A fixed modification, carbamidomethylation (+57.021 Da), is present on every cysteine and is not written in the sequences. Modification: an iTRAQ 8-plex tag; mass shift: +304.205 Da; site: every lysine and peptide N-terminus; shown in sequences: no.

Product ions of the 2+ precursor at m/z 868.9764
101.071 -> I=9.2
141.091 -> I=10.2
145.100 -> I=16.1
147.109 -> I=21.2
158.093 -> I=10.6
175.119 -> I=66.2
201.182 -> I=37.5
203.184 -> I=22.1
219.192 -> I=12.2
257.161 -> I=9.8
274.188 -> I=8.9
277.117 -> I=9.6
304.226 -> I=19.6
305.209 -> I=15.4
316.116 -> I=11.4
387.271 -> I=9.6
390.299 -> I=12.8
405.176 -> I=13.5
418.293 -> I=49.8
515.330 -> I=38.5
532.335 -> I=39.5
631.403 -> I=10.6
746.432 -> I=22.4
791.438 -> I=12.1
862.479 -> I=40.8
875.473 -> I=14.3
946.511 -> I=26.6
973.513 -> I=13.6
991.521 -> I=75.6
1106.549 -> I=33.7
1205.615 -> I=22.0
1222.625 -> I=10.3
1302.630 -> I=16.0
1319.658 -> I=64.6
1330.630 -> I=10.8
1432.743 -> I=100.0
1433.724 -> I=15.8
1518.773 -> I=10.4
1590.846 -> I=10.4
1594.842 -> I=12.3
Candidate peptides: {"LNVDEAFEQLVR": 0.99}
Mods: only the fixed ones | Theoretical neutral mass: 1735.9412 Da | Error: -1.7 ppm | Matched intensity: 67% | Backbone bonds with an ion: 10 of 11 | Precursor neutral mass: 1735.938 Da
Fragment matches: Q immonium 101.071 | y1-NH3 158.093 | y1 175.119 | y2-NH3 257.161 | y2 274.188 | internal FE 277.117 | internal DEA 316.116 | y3 387.271 | a1 390.299 | internal FEQ 405.176 | b1 418.293 | y4 515.330 | b2 532.335 | b3 631.403 | b4 746.432 | y6 791.438 | y7 862.479 | b5 875.473 | b6 946.511 | y8-H2O 973.513 | y8 991.521 | y9 1106.549 | y10 1205.615 | b8 1222.625 | y11-NH3 1302.630 | y11 1319.658

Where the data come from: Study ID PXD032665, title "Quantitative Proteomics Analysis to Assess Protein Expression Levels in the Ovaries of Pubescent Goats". Species of origin: Capra hircus. Sample details: strain: Anhui white goat; material: ovary; itraq mix: prepubertal and pubertal ovaries. Peptides were produced with trypsin as the protease. Acquisition instrument: Q Exactive HF.